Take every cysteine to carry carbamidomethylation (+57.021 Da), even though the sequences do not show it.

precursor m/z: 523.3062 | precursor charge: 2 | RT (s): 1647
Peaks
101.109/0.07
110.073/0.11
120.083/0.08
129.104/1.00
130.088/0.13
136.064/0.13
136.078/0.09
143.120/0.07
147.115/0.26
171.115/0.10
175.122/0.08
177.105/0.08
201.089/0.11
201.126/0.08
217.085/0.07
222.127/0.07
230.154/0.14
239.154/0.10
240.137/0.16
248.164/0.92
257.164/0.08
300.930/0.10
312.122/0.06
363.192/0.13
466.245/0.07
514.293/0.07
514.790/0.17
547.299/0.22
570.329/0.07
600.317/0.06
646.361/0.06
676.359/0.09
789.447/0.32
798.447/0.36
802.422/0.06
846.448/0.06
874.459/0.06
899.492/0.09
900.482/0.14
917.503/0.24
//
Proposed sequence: KQLEAIDTK
ID confidence: 99%
Modified residues: none
Molecular formula: C45H80N12O16
Bond coverage: 7 of 8
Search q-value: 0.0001
Observed mass: 1044.598 Da
Order not shown by the fragments: E4-A5
Fragment annotation: a1 (101.109); y1-H2O (129.104); y1-NH3 (130.088); y1 (147.115); internal-EA (201.089); internal-DT (217.085); y2-H2O (230.154); b2-H2O (239.154); b2-NH3 (240.137); y2 (248.164); b2 (257.164); y3 (363.192); p-H2O 2+ (514.293); p-NH3 2+ (514.790); b5 (570.329); y6 (676.359); y7 (789.447); b7 (798.447); b8 (899.492); y8-NH3 (900.482); y8 (917.503)

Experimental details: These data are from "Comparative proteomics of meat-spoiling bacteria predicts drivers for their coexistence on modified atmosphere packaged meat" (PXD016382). Sample details: material: bacterial cells; medium: meat simulation medium; time: exponential growth phase. The digest was prepared with trypsin. Precursors were fragmented using HCD; instrument: Q Exactive HF-X.